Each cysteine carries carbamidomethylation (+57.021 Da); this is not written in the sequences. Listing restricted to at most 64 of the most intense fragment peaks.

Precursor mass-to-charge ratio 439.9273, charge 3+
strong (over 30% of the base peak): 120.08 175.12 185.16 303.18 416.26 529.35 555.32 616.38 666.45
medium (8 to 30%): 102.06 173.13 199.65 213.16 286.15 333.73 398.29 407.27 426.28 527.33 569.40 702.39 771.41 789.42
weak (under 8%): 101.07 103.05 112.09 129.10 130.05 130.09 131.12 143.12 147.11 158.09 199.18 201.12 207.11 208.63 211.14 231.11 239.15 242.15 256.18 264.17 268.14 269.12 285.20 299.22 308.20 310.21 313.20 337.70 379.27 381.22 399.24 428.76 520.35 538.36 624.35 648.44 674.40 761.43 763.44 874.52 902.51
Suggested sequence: VRGIEFSLLQR
ID confidence: 99%
Mods: none | Molecular formula: C59H100N18O16 | Error: +2.7 ppm | Bond coverage: 9 of 10 | Protein match: Pyrophosphate--fructose 6-phosphate 1-phosphotransferase (pfp, A3DCA6) | Residues: 293-303 | Protein's organism: Acetivibrio thermocellus | Measured neutral mass: 1316.760 Da | Order not fixed by the main ion series: V1-R2
Ions assigned: Imm-Q = 101.07, Imm-E = 102.06, Imm-R-NH3 = 112.09, b2-NH3++ = 120.08, y1-NH3 = 158.09, int(SL-CO) = 173.13, y1 = 175.12, int(SL) = 201.12, y3++ = 208.63, b2-NH3 = 239.15, int(LQ) = 242.15, b2 = 256.18, a3 = 285.20, y2-NH3 = 286.15, y2 = 303.18, b3 = 313.20, a4 = 398.29, y3-NH3 = 399.24, y3 = 416.26, b4 = 426.28, a5 = 527.33, y4 = 529.35, b5 = 555.32, y5 = 616.38, a6 = 674.40, b6 = 702.39, a7 = 761.43, y6 = 763.44, b7-H2O = 771.41, b7 = 789.42, a8 = 874.52, b8 = 902.51

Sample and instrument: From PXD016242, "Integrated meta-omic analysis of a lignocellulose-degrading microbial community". Experimental condition: organism: SEM1b microbial consortium (Ruminiclostridium thermocellum, Coprothermobacter proteolyticus, Methanothermobacter thermautotrophicus and others); material: cells from culture; medium: spruce cellulose medium; time: 23 h. Proteolysis was carried out with trypsin. Recorded with HCD fragmentation (instrument: Q Exactive).